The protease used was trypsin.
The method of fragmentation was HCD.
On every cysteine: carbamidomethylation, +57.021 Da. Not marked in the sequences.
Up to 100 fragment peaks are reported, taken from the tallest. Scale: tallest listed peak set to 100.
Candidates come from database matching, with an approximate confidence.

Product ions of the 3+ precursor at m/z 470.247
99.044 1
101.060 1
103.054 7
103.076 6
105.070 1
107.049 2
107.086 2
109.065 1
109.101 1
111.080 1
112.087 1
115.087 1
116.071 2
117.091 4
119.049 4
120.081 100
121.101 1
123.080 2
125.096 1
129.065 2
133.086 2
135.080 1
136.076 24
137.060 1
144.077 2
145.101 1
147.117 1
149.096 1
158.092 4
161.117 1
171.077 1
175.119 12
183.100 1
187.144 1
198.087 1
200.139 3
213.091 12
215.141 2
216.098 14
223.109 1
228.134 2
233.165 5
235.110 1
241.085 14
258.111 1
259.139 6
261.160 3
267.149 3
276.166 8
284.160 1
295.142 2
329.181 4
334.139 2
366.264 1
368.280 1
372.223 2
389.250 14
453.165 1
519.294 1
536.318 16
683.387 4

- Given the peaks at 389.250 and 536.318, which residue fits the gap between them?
  The interval measures 147.068 and matches phenylalanine (F), residue mass 147.068.

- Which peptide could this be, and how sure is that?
  TNIFSYFFLTR (confidence 0.99)

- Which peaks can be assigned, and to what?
  - 175.119: y1
- 276.166: y2
- 389.250: y3
- 536.318: y4
- 683.387: y5
- 216.098: b2
- 329.181: b3
- 158.092: y1-NH3
- 259.139: y2-NH3
- 372.223: y3-NH3
- 519.294: y4-NH3
- 198.087: b2-H2O
- 187.144: internal LT-CO
- 200.139: internal NI-CO
- 215.141: internal LT
- 228.134: internal NI
- 233.165: internal IF-CO
- 235.110: internal FS
- 261.160: internal IF
- 267.149: internal FF-CO
- 295.142: internal FF
- 112.087: imm(R-NH3)
- 120.081: imm(F)
- 136.076: imm(Y)

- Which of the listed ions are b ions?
  b2 and b3.

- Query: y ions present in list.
  y1, y2, y3, y4 and y5.

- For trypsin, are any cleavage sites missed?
  None present.

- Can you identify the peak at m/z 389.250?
  m/z 389.250 is due to y3, that is, the last 3 residues (LTR), charge 1+.